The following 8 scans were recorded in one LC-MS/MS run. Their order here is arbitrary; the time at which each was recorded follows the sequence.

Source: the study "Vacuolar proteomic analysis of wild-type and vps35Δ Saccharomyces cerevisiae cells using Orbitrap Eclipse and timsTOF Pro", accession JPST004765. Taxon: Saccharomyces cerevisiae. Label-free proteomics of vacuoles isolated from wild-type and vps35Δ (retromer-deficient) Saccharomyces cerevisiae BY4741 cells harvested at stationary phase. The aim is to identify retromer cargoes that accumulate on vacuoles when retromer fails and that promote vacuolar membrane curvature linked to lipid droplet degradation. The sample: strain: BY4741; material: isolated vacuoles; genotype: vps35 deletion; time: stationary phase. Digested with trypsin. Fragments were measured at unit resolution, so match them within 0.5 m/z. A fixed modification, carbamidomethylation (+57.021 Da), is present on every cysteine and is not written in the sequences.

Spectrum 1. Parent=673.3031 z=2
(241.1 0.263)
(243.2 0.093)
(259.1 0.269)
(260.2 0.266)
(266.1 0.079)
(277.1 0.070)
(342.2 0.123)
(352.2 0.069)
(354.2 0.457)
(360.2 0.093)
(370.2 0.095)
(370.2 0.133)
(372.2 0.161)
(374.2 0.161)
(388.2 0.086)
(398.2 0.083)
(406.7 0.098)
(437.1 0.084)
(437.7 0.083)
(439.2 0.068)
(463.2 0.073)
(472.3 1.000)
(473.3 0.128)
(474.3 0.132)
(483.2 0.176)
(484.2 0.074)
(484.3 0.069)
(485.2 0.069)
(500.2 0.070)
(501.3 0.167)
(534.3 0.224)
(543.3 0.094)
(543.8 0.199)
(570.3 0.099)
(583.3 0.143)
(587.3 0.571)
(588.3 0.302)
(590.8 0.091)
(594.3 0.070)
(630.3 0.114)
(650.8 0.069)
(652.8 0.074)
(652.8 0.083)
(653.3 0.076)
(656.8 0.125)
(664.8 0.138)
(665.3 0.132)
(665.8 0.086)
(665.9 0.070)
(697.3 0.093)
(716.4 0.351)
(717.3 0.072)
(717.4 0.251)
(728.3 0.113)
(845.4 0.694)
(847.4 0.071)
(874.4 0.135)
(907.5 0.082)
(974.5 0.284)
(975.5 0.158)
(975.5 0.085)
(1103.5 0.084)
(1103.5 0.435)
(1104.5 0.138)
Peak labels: 260.2 (y2) | 472.3 (y4) | 587.3 (y5) | 716.4 (y6) | 845.4 (y7) | 974.5 (y8) | 1103.5 (y9) | 243.2 (b2) | 372.2 (b3) | 501.3 (b4) | 630.3 (b5) | 874.4 (b7) | 570.3 (y5-17) | 354.2 (b3-18) | 483.2 (b4-18) | 473.3 (y4 isotope) | 717.3 (y6 isotope) | 975.5 (y8 isotope) | 1104.5 (y9 isotope)
Match: EIEEEEDPDLK 99%
Retention time: 10.4 min

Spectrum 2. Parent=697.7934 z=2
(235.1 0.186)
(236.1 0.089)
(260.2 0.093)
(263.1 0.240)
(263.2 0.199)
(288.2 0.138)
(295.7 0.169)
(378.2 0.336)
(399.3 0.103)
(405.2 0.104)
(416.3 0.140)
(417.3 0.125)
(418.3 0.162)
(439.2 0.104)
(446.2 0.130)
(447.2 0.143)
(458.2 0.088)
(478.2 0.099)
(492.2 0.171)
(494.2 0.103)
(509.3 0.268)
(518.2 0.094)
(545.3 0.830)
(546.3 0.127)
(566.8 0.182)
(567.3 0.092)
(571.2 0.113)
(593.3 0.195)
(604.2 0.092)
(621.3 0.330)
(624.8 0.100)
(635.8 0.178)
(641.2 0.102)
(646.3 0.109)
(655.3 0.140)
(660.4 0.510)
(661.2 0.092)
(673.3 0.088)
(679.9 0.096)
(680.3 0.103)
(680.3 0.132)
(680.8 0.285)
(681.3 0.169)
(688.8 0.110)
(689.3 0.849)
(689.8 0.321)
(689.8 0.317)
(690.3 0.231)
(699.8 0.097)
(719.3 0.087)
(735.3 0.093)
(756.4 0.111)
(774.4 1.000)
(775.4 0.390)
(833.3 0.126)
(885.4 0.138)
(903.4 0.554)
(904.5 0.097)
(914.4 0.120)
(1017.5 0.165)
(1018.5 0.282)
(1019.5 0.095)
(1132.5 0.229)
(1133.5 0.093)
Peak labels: 288.2 (y2) | 416.3 (y3) | 545.3 (y4) | 660.4 (y5) | 774.4 (y6) | 903.4 (y7) | 1017.5 (y8) | 509.3 (y8^2) | 1132.5 (y9) | 566.8 (y9^2) | 263.1 (b2) | 378.2 (b3) | 492.2 (b4) | 621.3 (b5) | 735.3 (b6) | 399.3 (y3-17) | 756.4 (y6-18) | 885.4 (y7-18) | 604.2 (b5-17) | 833.3 (b7-17) | 235.1 (a2) | 593.3 (a5) | 688.8 (precursor-18^2) | 546.3 (y4 isotope) | 661.2 (y5 isotope) | 775.4 (y6 isotope) | 904.5 (y7 isotope) | 1133.5 (y9 isotope)
Match: DFDNENDEQLR 99%
Retention time: 10.5 min

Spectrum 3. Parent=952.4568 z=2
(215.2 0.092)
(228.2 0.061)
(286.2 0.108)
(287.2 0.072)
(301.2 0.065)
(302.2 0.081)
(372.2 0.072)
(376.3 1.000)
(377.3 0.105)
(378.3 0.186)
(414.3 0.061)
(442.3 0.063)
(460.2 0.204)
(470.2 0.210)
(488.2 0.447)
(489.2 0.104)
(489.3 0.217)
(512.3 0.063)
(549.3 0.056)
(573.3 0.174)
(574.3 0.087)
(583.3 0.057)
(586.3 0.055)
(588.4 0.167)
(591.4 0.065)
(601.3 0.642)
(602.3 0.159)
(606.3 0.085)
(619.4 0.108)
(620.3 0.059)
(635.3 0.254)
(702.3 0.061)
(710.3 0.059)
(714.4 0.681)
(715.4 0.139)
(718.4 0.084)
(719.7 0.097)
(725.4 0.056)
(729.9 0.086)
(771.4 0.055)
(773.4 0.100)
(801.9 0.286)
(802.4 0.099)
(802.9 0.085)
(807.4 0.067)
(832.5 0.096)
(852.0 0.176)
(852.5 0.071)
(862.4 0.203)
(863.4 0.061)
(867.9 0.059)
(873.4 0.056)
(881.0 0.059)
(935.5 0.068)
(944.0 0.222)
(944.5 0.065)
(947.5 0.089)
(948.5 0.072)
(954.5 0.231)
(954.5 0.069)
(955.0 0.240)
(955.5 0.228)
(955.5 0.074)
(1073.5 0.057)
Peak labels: 376.3 (y3) | 489.3 (y4) | 588.4 (y5) | 832.5 (y7) | 947.5 (y8) | 773.4 (y13^2) | 801.9 (y14^2) | 302.2 (b3) | 488.2 (b5) | 601.3 (b6) | 714.4 (b7) | 470.2 (b5-18) | 583.3 (b6-18) | 460.2 (a5) | 573.3 (a6) | 377.3 (y3 isotope) | 602.3 (b6 isotope) | 715.4 (b7 isotope)
Match: SDVGELIDQDDEVITQK 99%
Retention time: 17.3 min

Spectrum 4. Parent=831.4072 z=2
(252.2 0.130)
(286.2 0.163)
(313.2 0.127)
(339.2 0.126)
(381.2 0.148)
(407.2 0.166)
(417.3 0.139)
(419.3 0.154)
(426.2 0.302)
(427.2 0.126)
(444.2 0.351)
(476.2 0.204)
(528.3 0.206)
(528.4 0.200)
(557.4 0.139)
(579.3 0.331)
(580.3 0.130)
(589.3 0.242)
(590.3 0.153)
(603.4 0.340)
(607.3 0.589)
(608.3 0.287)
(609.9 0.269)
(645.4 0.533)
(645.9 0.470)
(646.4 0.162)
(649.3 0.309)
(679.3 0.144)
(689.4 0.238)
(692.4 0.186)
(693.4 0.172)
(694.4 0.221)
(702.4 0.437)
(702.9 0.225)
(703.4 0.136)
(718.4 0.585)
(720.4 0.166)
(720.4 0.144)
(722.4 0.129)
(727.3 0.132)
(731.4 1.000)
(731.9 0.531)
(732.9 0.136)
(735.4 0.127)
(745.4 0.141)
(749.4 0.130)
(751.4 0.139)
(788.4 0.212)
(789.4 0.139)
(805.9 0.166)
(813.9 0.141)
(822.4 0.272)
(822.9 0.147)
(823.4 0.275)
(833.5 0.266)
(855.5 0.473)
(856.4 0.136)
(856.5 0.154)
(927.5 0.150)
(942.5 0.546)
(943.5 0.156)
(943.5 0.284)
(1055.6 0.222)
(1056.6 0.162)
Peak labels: 603.4 (y6) | 718.4 (y7) | 855.5 (y8) | 942.5 (y9) | 1055.6 (y10) | 609.9 (y11^2) | 645.4 (y12^2) | 702.9 (y13^2) | 731.4 (y14^2) | 444.2 (b5) | 607.3 (b6) | 720.4 (b7) | 426.2 (b5-18) | 589.3 (b6-18) | 702.4 (b7-18) | 579.3 (a6) | 692.4 (a7) | 528.3 (y5-18 or y10^2) | 822.4 (precursor-18^2) | 608.3 (b6 isotope) | 856.4 (y8 isotope) | 943.5 (y9 isotope) | 1056.6 (y10 isotope)
Match: SIGDAYISHDGGQTIK 99%
Retention time: 11.9 min

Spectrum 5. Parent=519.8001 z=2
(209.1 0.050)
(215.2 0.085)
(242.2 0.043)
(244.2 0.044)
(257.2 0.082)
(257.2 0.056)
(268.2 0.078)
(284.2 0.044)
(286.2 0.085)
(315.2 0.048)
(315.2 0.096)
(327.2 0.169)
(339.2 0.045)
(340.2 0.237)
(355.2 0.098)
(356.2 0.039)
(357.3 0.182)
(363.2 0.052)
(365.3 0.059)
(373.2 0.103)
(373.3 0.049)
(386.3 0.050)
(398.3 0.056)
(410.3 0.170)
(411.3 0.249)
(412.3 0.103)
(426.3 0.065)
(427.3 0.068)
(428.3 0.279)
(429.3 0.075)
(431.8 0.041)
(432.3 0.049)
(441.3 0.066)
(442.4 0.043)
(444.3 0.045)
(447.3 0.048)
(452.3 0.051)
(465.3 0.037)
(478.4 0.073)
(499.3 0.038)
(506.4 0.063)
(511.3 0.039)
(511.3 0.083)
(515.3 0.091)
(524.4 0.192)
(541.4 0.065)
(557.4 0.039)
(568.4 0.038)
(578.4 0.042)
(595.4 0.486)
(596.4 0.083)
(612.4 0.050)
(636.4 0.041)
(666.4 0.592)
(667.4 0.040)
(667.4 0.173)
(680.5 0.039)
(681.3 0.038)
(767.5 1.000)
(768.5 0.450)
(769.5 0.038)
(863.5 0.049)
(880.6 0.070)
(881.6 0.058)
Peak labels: 340.2 (y3) | 411.3 (y4) | 524.4 (y5) | 595.4 (y6) | 666.4 (y7) | 767.5 (y8) | 880.6 (y9) | 373.2 (b4) | 444.3 (b5) | 515.3 (b6) | 209.1 (y2-18) | 506.4 (y5-18) | 355.2 (b4-18) | 426.3 (b5-18) | 244.2 (a3) | 596.4 (y6 isotope) | 667.4 (y7 isotope) | 768.5 (y8 isotope)
Match: SAITAALAIAH 99%
Retention time: 18.5 min

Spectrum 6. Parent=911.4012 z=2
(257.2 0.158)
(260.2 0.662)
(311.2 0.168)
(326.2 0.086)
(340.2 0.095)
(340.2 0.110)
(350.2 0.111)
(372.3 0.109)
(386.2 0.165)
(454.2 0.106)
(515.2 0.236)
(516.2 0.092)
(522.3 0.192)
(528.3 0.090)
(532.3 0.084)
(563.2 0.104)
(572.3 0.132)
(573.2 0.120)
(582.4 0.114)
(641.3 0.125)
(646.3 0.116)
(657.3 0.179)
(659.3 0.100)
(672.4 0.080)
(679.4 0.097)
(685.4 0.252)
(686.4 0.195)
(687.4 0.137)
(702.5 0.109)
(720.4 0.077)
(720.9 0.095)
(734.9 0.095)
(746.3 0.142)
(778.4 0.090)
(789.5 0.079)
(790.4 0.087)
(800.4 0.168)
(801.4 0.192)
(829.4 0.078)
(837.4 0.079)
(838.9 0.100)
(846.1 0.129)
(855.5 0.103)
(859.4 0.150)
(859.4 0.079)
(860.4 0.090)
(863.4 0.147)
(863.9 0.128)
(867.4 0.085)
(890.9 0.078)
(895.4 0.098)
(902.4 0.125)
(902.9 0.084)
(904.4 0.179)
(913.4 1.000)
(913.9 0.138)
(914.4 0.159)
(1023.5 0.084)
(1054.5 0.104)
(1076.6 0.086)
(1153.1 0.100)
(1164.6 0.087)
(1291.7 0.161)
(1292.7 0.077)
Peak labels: 260.2 (y2) | 522.3 (y4) | 685.4 (y5) | 800.4 (y6) | 1076.6 (y8) | 582.4 (y9^2) | 386.2 (b4) | 515.2 (b5) | 572.3 (b6) | 659.3 (b7) | 746.3 (b8) | 859.4 (b9) | 641.3 (b7-18) | 902.4 (precursor-18^2) | 516.2 (b5 isotope)
Match: PAGCEGSSLYDYFDLK 99%
Retention time: 21.0 min

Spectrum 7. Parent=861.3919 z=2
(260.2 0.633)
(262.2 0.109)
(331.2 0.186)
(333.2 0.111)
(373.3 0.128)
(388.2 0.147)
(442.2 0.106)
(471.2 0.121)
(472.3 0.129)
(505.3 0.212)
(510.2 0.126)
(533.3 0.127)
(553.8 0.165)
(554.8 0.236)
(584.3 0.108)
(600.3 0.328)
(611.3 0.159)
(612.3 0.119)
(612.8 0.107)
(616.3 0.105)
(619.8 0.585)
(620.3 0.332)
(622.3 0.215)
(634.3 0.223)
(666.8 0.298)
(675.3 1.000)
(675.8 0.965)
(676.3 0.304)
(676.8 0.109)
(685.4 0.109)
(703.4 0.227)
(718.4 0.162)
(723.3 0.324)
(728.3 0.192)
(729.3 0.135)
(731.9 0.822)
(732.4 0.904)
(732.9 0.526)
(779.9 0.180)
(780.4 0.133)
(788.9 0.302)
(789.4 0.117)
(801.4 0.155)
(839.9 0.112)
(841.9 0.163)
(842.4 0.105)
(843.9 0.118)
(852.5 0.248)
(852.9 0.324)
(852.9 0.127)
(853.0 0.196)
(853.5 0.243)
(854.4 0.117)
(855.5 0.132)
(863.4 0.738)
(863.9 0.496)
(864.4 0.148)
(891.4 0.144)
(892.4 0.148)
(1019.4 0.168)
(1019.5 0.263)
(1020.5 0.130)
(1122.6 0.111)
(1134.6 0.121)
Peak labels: 260.2 (y2) | 373.3 (y3) | 616.3 (y5) | 703.4 (y6) | 1122.6 (y9) | 471.2 (b4) | 600.3 (b5) | 728.3 (b6) | 891.4 (b7) | 1019.5 (b8) | 675.3 (b11^2) | 731.9 (b12^2) | 685.4 (y6-18) | 852.5 (precursor-18^2) | 1020.5 (b8 isotope)
Match: HGFEEQYQSDQLLQ 99%
Retention time: 15.1 min

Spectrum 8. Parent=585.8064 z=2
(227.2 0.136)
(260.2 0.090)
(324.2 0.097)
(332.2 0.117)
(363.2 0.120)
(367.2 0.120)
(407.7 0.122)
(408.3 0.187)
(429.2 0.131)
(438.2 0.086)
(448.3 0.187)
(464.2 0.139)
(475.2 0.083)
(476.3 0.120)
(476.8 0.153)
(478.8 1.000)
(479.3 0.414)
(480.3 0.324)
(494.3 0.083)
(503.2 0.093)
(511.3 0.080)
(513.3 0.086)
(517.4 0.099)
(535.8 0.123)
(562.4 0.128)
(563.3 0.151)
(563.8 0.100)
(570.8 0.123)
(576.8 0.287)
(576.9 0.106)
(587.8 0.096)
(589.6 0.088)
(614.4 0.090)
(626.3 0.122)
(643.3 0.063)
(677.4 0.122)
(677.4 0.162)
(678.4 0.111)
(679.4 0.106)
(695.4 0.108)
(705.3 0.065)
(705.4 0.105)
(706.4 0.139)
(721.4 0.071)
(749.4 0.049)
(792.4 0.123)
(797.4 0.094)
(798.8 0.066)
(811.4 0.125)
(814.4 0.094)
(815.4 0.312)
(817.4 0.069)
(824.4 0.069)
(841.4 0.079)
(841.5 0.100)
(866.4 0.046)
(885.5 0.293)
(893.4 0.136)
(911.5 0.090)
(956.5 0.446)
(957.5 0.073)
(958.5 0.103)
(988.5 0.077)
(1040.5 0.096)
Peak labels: 260.2 (y2) | 448.3 (y4) | 562.4 (y5) | 677.4 (y6) | 814.4 (y7) | 407.7 (y7^2) | 885.5 (y8) | 956.5 (y9) | 478.8 (y9^2) | 494.3 (b5) | 824.4 (b8) | 911.5 (b9) | 797.4 (y7-17) | 476.3 (b5-18) | 705.4 (b7-18) | 706.4 (b7-17) | 893.4 (b9-18) | 695.4 (a7) | 576.8 (precursor-18^2) | 957.5 (y9 isotope)
Match: TIAAHDNTSLK 99%
Retention time: 7.4 min